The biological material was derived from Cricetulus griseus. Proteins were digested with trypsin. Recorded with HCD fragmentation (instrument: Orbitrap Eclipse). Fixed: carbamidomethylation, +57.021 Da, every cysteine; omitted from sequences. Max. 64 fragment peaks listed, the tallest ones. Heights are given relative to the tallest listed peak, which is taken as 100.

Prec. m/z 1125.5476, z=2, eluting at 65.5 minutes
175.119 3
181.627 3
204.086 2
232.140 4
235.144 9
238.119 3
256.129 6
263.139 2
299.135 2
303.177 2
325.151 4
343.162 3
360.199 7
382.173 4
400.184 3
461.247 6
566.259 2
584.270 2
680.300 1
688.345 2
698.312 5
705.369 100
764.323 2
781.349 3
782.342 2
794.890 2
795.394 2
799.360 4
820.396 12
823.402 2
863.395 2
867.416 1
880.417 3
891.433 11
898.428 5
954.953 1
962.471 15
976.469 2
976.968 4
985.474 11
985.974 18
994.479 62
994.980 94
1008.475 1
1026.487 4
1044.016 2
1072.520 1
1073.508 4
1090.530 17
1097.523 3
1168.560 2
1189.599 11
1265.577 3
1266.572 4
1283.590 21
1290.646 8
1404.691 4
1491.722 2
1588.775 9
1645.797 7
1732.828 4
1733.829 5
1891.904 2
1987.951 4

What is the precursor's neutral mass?
By the relation M = (m/z − 1.00728) × 2, M is 2249.081 Da.

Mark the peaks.
175.119 [y1]; 232.140 [y2]; 303.177 [y3]; 360.199 [y4]; 461.247 [y5]; 705.369 [y7]; 820.396 [y8]; 891.433 [y9]; 962.471 [y10]; 1090.530 [y11]; 1189.599 [y12]; 1290.646 [y13]; 1404.691 [y14]; 1491.722 [y15]; 1588.775 [y16]; 794.890 [y16++]; 1645.797 [y17]; 823.402 [y17++]; 1732.828 [y18]; 1987.951 [y21]; 994.479 [y21++]; 1044.016 [y22++]; 263.139 [b2]; 688.345 [y7-NH3]; 1072.520 [y11-H2O]; 1073.508 [y11-NH3]; 985.474 [y21-H2O++]; 985.974 [y21-NH3++]; 235.144 [a2]; 238.119 [int. PGT-H2O]; 256.129 [int. PGT]; 299.135 [int. PSN]; 343.162 [int. PGTS]; 400.184 [int. PSNT]; 795.394 [y16++ 13C]; 994.980 [y21++ 13C]; 1733.829 [y18 13C]

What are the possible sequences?
YVPGTSGPSNTVQAADPFTGAGR (prob. 99%)

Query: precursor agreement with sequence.
With a calculated m/z of 1125.5429, the error comes to +4.2 ppm.